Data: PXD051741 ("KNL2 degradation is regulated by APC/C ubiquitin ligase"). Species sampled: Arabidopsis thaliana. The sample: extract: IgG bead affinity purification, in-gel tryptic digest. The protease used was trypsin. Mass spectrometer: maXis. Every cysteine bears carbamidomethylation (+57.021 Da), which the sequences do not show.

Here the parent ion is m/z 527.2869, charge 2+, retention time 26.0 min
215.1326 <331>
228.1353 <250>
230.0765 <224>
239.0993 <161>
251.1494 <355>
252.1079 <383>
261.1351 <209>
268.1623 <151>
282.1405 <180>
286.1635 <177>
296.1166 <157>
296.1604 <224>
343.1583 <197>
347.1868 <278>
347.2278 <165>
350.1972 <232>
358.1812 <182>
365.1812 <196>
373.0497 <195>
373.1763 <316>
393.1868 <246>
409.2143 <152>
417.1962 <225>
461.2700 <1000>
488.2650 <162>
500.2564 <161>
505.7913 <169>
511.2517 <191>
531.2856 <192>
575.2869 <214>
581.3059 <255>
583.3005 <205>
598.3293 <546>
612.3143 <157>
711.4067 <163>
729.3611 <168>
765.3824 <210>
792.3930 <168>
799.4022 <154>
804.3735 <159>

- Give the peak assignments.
  347.2278 (y3 +LSK); 461.2700 (y4 +N); 598.3293 (y5 +H); 711.4067 (y6 +L); 230.0765 (b2 +ND); 343.1583 (b3 +L); 581.3059 (y5-NH3); 575.2869 (b5-H2O)

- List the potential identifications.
  NDLLHNLSK
Confidence in the match: 0.99
Alternatives: none